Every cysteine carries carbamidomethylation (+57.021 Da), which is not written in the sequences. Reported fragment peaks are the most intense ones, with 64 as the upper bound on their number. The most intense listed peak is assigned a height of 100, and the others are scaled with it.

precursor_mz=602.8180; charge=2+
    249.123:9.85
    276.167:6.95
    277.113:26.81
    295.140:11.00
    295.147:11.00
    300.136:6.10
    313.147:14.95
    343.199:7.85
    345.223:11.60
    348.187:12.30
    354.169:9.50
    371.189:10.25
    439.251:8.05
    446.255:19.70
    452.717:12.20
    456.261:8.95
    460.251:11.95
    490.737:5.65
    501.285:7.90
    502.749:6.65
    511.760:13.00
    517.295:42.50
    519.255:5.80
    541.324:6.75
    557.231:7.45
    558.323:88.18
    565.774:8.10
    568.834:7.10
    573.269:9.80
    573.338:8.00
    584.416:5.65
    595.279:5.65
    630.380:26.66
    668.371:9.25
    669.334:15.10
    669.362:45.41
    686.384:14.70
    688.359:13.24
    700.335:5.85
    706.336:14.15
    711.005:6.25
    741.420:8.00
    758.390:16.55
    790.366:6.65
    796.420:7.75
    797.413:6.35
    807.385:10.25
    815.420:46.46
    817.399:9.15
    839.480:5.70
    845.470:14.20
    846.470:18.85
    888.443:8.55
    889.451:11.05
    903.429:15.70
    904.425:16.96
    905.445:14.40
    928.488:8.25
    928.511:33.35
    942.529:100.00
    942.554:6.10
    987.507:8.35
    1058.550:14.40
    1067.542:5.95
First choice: FELEQPLNSK (0.99)
PTMs: none
Theoretical neutral mass: 1203.6136 Da
Precursor mass error: +6.5 ppm
Matched intensity: 30%
Protein match: Pre-mRNA-processing factor 39 (prp39, O74970)
Residues: 472-481
Species: Schizosaccharomyces pombe
Neutral mass: 1203.621 Da
Identified fragments: a2+ at 249.123 | b2+ at 277.113 | y3+ at 348.187 | y5+ at 558.323 | y6-H2O+ at 668.371 | y6-NH3+ at 669.362 | y6+ at 686.384 | y7-H2O+ at 797.413 | y7+ at 815.420 | y8+ at 928.511

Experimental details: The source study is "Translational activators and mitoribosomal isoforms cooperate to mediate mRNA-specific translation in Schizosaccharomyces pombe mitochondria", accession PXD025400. Material from Schizosaccharomyces pombe 927 was analysed. Sample details: material: mitochondria; extract: anti-cMyc immunoprecipitate. Digested with trypsin. Note that the instrument was timsTOF Pro.